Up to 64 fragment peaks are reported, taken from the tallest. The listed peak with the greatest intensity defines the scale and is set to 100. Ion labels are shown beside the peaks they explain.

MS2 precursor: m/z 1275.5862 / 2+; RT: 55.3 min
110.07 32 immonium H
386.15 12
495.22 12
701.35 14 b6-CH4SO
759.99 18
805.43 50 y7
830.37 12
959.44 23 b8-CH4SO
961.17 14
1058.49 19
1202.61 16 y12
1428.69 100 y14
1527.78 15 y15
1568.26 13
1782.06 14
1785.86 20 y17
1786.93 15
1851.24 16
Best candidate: TIEM[+15.9949]HHEEVPEAGPGDNVGFNVR (confidence 0.60)
Observed mass: 2549.158 Da

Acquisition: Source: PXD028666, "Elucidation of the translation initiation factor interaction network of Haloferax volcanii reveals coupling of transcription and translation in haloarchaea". Sampled organism(s): Haloferax volcanii. Sample conditions: material: cytoplasmic extract, nickel affinity eluate; extract: His6-tag co-affinity isolation, tryptic digest. Enzymatic digestion was performed using trypsin. Instrument: LTQ Orbitrap Velos, HCD.